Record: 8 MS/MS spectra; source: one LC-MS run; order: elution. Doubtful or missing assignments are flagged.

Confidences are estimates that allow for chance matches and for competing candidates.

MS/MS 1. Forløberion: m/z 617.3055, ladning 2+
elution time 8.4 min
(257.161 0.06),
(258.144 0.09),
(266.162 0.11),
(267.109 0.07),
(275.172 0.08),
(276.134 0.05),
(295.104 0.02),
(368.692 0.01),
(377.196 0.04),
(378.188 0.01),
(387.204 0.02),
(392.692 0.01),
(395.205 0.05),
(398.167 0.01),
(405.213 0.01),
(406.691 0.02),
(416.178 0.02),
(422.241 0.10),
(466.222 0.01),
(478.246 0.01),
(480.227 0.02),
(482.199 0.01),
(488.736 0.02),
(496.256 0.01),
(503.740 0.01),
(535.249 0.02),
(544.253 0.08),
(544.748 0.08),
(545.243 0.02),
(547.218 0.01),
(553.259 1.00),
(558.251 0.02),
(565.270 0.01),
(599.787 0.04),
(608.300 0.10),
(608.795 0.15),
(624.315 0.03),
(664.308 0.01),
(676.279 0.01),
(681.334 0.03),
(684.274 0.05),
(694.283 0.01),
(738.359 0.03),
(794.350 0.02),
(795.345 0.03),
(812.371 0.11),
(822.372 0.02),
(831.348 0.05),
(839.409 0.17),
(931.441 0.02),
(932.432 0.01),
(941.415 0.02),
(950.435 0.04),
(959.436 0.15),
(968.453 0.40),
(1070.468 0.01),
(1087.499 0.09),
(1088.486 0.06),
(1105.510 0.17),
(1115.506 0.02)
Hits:
- KHETNAMFQK, confident, 99%
Fragment matches:
(257.161 0.06) [y2-H2O],
(258.144 0.09) [y2-NH3],
(266.162 0.11) [b2],
(267.109 0.07) [internal-HE],
(275.172 0.08) [y2],
(276.134 0.05) [internal-FQ],
(295.104 0.02) [?],
(368.692 0.01) [?],
(377.196 0.04) [b3-H2O],
(378.188 0.01) [?],
(387.204 0.02) [?],
(392.692 0.01) [?],
(395.205 0.05) [b3],
(398.167 0.01) [?],
(405.213 0.01) [y3-NH3],
(406.691 0.02) [b7 2+],
(416.178 0.02) [internal-ETNA],
(422.241 0.10) [y3],
(466.222 0.01) [?],
(478.246 0.01) [b4-H2O],
(480.227 0.02) [b8 2+],
(482.199 0.01) [internal-HETN],
(488.736 0.02) [?],
(496.256 0.01) [b4],
(503.740 0.01) [?],
(535.249 0.02) [b9-H2O 2+],
(544.253 0.08) [b9 2+],
(544.748 0.08) [y9-NH3 2+],
(545.243 0.02) [?],
(547.218 0.01) [?],
(553.259 1.00) [y9 2+],
(558.251 0.02) [?],
(565.270 0.01) [?],
(599.787 0.04) [?],
(608.300 0.10) [parent-H2O 2+],
(608.795 0.15) [parent-NH3 2+],
(624.315 0.03) [y5],
(664.308 0.01) [b6-NH3],
(676.279 0.01) [?],
(681.334 0.03) [b6],
(684.274 0.05) [?],
(694.283 0.01) [?],
(738.359 0.03) [y6],
(794.350 0.02) [?],
(795.345 0.03) [b7-NH3],
(812.371 0.11) [b7],
(822.372 0.02) [?],
(831.348 0.05) [?],
(839.409 0.17) [y7],
(931.441 0.02) [a8],
(932.432 0.01) [?],
(941.415 0.02) [?],
(950.435 0.04) [y8-H2O],
(959.436 0.15) [b8],
(968.453 0.40) [y8],
(1070.468 0.01) [b9-NH3],
(1087.499 0.09) [b9],
(1088.486 0.06) [y9-NH3],
(1105.510 0.17) [y9],
(1115.506 0.02) [?]

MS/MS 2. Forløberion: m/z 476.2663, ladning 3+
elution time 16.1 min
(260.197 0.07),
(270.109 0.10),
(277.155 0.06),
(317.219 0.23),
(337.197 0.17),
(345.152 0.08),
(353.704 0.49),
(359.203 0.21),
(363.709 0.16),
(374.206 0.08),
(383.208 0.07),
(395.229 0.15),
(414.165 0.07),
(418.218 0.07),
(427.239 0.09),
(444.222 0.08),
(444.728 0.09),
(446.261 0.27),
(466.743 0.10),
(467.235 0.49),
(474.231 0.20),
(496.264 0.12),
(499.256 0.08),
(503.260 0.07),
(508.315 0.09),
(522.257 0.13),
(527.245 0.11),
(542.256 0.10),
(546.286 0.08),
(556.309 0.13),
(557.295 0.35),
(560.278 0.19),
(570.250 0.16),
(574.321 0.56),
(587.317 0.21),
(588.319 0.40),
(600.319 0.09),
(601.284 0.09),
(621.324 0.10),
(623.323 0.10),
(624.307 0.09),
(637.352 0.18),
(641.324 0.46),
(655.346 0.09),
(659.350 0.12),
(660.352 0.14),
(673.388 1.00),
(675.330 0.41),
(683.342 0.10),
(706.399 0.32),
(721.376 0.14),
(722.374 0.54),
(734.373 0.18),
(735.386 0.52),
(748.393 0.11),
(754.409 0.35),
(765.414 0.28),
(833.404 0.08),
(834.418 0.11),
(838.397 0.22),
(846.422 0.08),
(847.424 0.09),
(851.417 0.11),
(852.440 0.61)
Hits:
- VKPDGSGIVQEGLK, confident, 99%
Fragment matches:
(260.197 0.07) [y2],
(270.109 0.10) [internal-PDG],
(277.155 0.06) [?],
(317.219 0.23) [y3],
(337.197 0.17) [y6 2+],
(345.152 0.08) [?],
(353.704 0.49) [?],
(359.203 0.21) [?],
(363.709 0.16) [?],
(374.206 0.08) [?],
(383.208 0.07) [?],
(395.229 0.15) [?],
(414.165 0.07) [internal-PDGSG],
(418.218 0.07) [?],
(427.239 0.09) [b9 2+],
(444.222 0.08) [?],
(444.728 0.09) [?],
(446.261 0.27) [y4],
(466.743 0.10) [?],
(467.235 0.49) [?],
(474.231 0.20) [?],
(496.264 0.12) [?],
(499.256 0.08) [?],
(503.260 0.07) [?],
(508.315 0.09) [?],
(522.257 0.13) [?],
(527.245 0.11) [internal-PDGSGI],
(542.256 0.10) [?],
(546.286 0.08) [?],
(556.309 0.13) [y5-H2O],
(557.295 0.35) [y5-NH3],
(560.278 0.19) [?],
(570.250 0.16) [?],
(574.321 0.56) [y5],
(587.317 0.21) [?],
(588.319 0.40) [?],
(600.319 0.09) [y12 2+],
(601.284 0.09) [?],
(621.324 0.10) [?],
(623.323 0.10) [b7-H2O],
(624.307 0.09) [b7-NH3],
(637.352 0.18) [?],
(641.324 0.46) [b7],
(655.346 0.09) [?],
(659.350 0.12) [?],
(660.352 0.14) [?],
(673.388 1.00) [y6],
(675.330 0.41) [?],
(683.342 0.10) [?],
(706.399 0.32) [?],
(721.376 0.14) [?],
(722.374 0.54) [?],
(734.373 0.18) [?],
(735.386 0.52) [?],
(748.393 0.11) [?],
(754.409 0.35) [b8],
(765.414 0.28) [?],
(833.404 0.08) [?],
(834.418 0.11) [?],
(838.397 0.22) [?],
(846.422 0.08) [?],
(847.424 0.09) [?],
(851.417 0.11) [?],
(852.440 0.61) [?]

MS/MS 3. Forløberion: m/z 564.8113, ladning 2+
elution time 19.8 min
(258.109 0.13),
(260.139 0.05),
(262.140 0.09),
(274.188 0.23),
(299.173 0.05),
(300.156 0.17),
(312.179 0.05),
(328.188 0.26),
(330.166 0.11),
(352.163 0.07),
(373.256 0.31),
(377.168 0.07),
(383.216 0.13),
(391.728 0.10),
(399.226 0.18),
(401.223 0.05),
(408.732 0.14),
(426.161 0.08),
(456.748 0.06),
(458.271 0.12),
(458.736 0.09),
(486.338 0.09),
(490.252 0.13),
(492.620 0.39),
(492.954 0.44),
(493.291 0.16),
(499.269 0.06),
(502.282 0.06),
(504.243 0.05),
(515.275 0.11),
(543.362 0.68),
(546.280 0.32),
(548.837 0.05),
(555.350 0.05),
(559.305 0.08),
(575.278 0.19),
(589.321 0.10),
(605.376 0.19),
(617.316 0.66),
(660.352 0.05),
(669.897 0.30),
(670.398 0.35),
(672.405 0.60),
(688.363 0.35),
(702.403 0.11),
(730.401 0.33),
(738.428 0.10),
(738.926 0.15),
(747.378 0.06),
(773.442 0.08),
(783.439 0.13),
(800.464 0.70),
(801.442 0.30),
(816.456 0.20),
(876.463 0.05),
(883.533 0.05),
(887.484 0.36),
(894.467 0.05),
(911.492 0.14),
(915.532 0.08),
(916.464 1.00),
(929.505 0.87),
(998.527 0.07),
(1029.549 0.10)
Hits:
- VLDALAYAHR, confident, 99%
Fragment matches:
(258.109 0.13) [?],
(260.139 0.05) [?],
(262.140 0.09) [?],
(274.188 0.23) [?],
(299.173 0.05) [?],
(300.156 0.17) [internal-LDA],
(312.179 0.05) [y2],
(328.188 0.26) [b3],
(330.166 0.11) [?],
(352.163 0.07) [?],
(373.256 0.31) [?],
(377.168 0.07) [?],
(383.216 0.13) [y3],
(391.728 0.10) [?],
(399.226 0.18) [b4],
(401.223 0.05) [y7 2+],
(408.732 0.14) [?],
(426.161 0.08) [?],
(456.748 0.06) [?],
(458.271 0.12) [?],
(458.736 0.09) [y8 2+],
(486.338 0.09) [?],
(490.252 0.13) [?],
(492.620 0.39) [?],
(492.954 0.44) [?],
(493.291 0.16) [?],
(499.269 0.06) [?],
(502.282 0.06) [?],
(504.243 0.05) [?],
(515.275 0.11) [y9 2+],
(543.362 0.68) [?],
(546.280 0.32) [y4],
(548.837 0.05) [?],
(555.350 0.05) [?],
(559.305 0.08) [?],
(575.278 0.19) [?],
(589.321 0.10) [?],
(605.376 0.19) [?],
(617.316 0.66) [y5],
(660.352 0.05) [?],
(669.897 0.30) [?],
(670.398 0.35) [?],
(672.405 0.60) [?],
(688.363 0.35) [?],
(702.403 0.11) [?],
(730.401 0.33) [y6],
(738.428 0.10) [?],
(738.926 0.15) [?],
(747.378 0.06) [?],
(773.442 0.08) [?],
(783.439 0.13) [?],
(800.464 0.70) [?],
(801.442 0.30) [y7],
(816.456 0.20) [?],
(876.463 0.05) [?],
(883.533 0.05) [?],
(887.484 0.36) [?],
(894.467 0.05) [?],
(911.492 0.14) [?],
(915.532 0.08) [?],
(916.464 1.00) [y8],
(929.505 0.87) [?],
(998.527 0.07) [?],
(1029.549 0.10) [y9]

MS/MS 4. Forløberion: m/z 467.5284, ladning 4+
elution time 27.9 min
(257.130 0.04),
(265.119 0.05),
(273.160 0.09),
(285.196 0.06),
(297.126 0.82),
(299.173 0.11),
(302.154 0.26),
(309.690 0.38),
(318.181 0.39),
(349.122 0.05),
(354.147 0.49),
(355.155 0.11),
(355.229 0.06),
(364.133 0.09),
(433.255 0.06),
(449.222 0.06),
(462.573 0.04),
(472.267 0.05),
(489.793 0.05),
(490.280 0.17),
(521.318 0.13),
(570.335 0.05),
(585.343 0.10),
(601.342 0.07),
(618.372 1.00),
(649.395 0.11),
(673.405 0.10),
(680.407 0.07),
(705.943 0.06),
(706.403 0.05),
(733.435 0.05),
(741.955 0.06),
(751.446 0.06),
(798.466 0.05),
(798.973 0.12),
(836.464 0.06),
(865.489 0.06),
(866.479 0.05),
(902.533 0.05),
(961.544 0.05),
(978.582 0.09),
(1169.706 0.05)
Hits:
- SALNALKGPLGNLPAFRK, probable, 90%
Fragment matches:
(257.130 0.04) [?],
(265.119 0.05) [?],
(273.160 0.09) [?],
(285.196 0.06) [?],
(297.126 0.82) [?],
(299.173 0.11) [internal-ALN],
(302.154 0.26) [?],
(309.690 0.38) [y5 2+],
(318.181 0.39) [?],
(349.122 0.05) [?],
(354.147 0.49) [?],
(355.155 0.11) [?],
(355.229 0.06) [?],
(364.133 0.09) [?],
(433.255 0.06) [y12 3+],
(449.222 0.06) [?],
(462.573 0.04) [?],
(472.267 0.05) [internal-PAFR],
(489.793 0.05) [?],
(490.280 0.17) [?],
(521.318 0.13) [y4],
(570.335 0.05) [b6],
(585.343 0.10) [y11 2+],
(601.342 0.07) [y5-NH3],
(618.372 1.00) [y5],
(649.395 0.11) [y12 2+],
(673.405 0.10) [?],
(680.407 0.07) [b7-H2O],
(705.943 0.06) [y13 2+],
(706.403 0.05) [?],
(733.435 0.05) [?],
(741.955 0.06) [?],
(751.446 0.06) [?],
(798.466 0.05) [y15 2+],
(798.973 0.12) [?],
(836.464 0.06) [?],
(865.489 0.06) [?],
(866.479 0.05) [?],
(902.533 0.05) [y8],
(961.544 0.05) [?],
(978.582 0.09) [?],
(1169.706 0.05) [?]

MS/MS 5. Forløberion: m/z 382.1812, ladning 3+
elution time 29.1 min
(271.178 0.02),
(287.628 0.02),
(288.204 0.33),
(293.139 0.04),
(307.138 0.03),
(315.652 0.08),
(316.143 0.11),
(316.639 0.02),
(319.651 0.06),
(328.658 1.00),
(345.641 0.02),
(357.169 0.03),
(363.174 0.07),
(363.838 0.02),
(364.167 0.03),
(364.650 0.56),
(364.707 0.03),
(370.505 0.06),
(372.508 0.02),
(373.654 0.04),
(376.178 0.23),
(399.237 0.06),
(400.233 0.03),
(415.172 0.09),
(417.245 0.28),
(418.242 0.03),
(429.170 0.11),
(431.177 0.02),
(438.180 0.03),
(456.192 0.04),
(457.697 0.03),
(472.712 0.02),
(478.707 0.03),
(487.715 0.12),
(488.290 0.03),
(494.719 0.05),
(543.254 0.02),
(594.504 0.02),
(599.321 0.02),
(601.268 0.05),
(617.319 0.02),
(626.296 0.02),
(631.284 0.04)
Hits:
- SSSATYMELR, possible, 60%
Fragment matches:
(271.178 0.02) [y2-NH3],
(287.628 0.02) [?],
(288.204 0.33) [y2],
(293.139 0.04) [?],
(307.138 0.03) [?],
(315.652 0.08) [?],
(316.143 0.11) [?],
(316.639 0.02) [?],
(319.651 0.06) [?],
(328.658 1.00) [?],
(345.641 0.02) [?],
(357.169 0.03) [?],
(363.174 0.07) [?],
(363.838 0.02) [?],
(364.167 0.03) [?],
(364.650 0.56) [?],
(364.707 0.03) [?],
(370.505 0.06) [?],
(372.508 0.02) [?],
(373.654 0.04) [?],
(376.178 0.23) [parent-H2O 3+],
(399.237 0.06) [y3-H2O],
(400.233 0.03) [?],
(415.172 0.09) [?],
(417.245 0.28) [y3],
(418.242 0.03) [?],
(429.170 0.11) [?],
(431.177 0.02) [?],
(438.180 0.03) [?],
(456.192 0.04) [?],
(457.697 0.03) [?],
(472.712 0.02) [?],
(478.707 0.03) [?],
(487.715 0.12) [?],
(488.290 0.03) [?],
(494.719 0.05) [?],
(543.254 0.02) [?],
(594.504 0.02) [?],
(599.321 0.02) [?],
(601.268 0.05) [?],
(617.319 0.02) [?],
(626.296 0.02) [?],
(631.284 0.04) [?]

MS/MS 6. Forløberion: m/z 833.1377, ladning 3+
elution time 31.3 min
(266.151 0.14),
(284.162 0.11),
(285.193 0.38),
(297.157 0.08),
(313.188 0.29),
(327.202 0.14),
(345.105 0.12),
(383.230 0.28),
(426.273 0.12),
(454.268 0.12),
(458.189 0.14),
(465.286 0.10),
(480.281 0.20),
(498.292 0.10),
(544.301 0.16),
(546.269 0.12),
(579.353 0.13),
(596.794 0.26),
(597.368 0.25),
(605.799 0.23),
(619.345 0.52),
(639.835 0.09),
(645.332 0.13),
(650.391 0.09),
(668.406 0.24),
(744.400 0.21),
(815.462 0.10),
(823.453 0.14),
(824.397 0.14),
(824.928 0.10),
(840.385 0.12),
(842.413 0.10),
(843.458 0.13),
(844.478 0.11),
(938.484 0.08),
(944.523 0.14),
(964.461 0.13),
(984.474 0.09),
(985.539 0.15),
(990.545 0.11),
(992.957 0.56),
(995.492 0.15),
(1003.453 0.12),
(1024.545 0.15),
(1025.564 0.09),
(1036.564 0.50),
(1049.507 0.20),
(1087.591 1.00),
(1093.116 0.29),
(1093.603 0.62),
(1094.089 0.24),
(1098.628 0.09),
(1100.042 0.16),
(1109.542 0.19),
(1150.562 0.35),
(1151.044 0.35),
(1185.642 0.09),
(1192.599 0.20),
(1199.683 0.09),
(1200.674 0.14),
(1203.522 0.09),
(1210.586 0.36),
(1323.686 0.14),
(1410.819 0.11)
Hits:
- VGGVIGQSLTEQKIPFVVVEQNR, probable, 90%
Fragment matches:
(266.151 0.14) [?],
(284.162 0.11) [?],
(285.193 0.38) [a4],
(297.157 0.08) [?],
(313.188 0.29) [b4],
(327.202 0.14) [internal-GGVI],
(345.105 0.12) [?],
(383.230 0.28) [?],
(426.273 0.12) [b5],
(454.268 0.12) [?],
(458.189 0.14) [?],
(465.286 0.10) [b6-H2O],
(480.281 0.20) [?],
(498.292 0.10) [?],
(544.301 0.16) [y9 2+],
(546.269 0.12) [y4],
(579.353 0.13) [?],
(596.794 0.26) [?],
(597.368 0.25) [?],
(605.799 0.23) [?],
(619.345 0.52) [?],
(639.835 0.09) [?],
(645.332 0.13) [y5],
(650.391 0.09) [?],
(668.406 0.24) [?],
(744.400 0.21) [y6],
(815.462 0.10) [?],
(823.453 0.14) [?],
(824.397 0.14) [?],
(824.928 0.10) [?],
(840.385 0.12) [?],
(842.413 0.10) [?],
(843.458 0.13) [y7],
(844.478 0.11) [?],
(938.484 0.08) [?],
(944.523 0.14) [?],
(964.461 0.13) [?],
(984.474 0.09) [?],
(985.539 0.15) [?],
(990.545 0.11) [y8],
(992.957 0.56) [?],
(995.492 0.15) [?],
(1003.453 0.12) [?],
(1024.545 0.15) [b11-NH3],
(1025.564 0.09) [?],
(1036.564 0.50) [y18 2+],
(1049.507 0.20) [?],
(1087.591 1.00) [y9],
(1093.116 0.29) [y19 2+],
(1093.603 0.62) [?],
(1094.089 0.24) [?],
(1098.628 0.09) [?],
(1100.042 0.16) [?],
(1109.542 0.19) [?],
(1150.562 0.35) [?],
(1151.044 0.35) [?],
(1185.642 0.09) [?],
(1192.599 0.20) [?],
(1199.683 0.09) [?],
(1200.674 0.14) [y10],
(1203.522 0.09) [?],
(1210.586 0.36) [?],
(1323.686 0.14) [?],
(1410.819 0.11) [b14]

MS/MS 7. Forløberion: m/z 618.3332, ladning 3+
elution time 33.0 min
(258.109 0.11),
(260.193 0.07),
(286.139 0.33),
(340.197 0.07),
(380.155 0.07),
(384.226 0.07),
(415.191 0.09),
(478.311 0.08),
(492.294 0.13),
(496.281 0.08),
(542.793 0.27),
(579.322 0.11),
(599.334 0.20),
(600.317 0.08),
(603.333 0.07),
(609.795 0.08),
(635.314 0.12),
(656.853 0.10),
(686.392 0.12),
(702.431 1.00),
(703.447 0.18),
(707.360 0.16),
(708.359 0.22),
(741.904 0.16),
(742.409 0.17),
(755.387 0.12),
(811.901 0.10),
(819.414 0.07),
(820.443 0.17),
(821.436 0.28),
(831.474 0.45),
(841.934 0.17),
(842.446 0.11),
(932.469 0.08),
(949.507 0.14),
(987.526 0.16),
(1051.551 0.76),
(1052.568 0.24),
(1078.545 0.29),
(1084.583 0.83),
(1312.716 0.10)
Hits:
- AVAEGLDLPDSVAHFIAK, probable, 90%
Fragment matches:
(258.109 0.11) [internal-AEG],
(260.193 0.07) [?],
(286.139 0.33) [internal-GLD],
(340.197 0.07) [?],
(380.155 0.07) [?],
(384.226 0.07) [?],
(415.191 0.09) [?],
(478.311 0.08) [y4],
(492.294 0.13) [?],
(496.281 0.08) [?],
(542.793 0.27) [y10 2+],
(579.322 0.11) [?],
(599.334 0.20) [y11 2+],
(600.317 0.08) [?],
(603.333 0.07) [?],
(609.795 0.08) [?],
(635.314 0.12) [?],
(656.853 0.10) [y12 2+],
(686.392 0.12) [y6],
(702.431 1.00) [?],
(703.447 0.18) [?],
(707.360 0.16) [?],
(708.359 0.22) [?],
(741.904 0.16) [y14 2+],
(742.409 0.17) [y14 2+ iso1],
(755.387 0.12) [?],
(811.901 0.10) [?],
(819.414 0.07) [?],
(820.443 0.17) [?],
(821.436 0.28) [?],
(831.474 0.45) [?],
(841.934 0.17) [y16 2+],
(842.446 0.11) [?],
(932.469 0.08) [?],
(949.507 0.14) [?],
(987.526 0.16) [y9],
(1051.551 0.76) [?],
(1052.568 0.24) [?],
(1078.545 0.29) [?],
(1084.583 0.83) [y10],
(1312.716 0.10) [y12]

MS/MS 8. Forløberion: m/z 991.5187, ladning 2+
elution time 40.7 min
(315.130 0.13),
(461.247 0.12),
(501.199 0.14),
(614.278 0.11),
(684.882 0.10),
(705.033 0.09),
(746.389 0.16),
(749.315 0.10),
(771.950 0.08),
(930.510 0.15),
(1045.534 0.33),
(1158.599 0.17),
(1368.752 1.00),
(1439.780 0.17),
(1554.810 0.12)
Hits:
- LDAQDAPLLDALDAVAASGR, probable, 90%
Fragment matches:
(315.130 0.13) [internal-DAQ],
(461.247 0.12) [y5],
(501.199 0.14) [?],
(614.278 0.11) [b6],
(684.882 0.10) [y14 2+],
(705.033 0.09) [?],
(746.389 0.16) [y8],
(749.315 0.10) [?],
(771.950 0.08) [?],
(930.510 0.15) [y10],
(1045.534 0.33) [y11],
(1158.599 0.17) [y12],
(1368.752 1.00) [y14],
(1439.780 0.17) [y15],
(1554.810 0.12) [y16]

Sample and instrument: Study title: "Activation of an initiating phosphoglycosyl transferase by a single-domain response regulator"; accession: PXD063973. The origin of the sample is Myxococcus xanthus DK 1622. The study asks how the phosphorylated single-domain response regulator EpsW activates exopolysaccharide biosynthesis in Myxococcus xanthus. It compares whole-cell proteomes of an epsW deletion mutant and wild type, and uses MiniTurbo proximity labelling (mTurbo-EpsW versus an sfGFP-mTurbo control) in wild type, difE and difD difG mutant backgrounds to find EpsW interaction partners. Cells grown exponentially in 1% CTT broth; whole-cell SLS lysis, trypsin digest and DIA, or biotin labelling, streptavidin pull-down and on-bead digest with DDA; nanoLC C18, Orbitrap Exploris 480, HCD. Recorded for this sample: strain: DK1622 background; material: cells. Peptides were generated by digestion with trypsin. Precursors were fragmented using HCD; instrument: Orbitrap Exploris 480.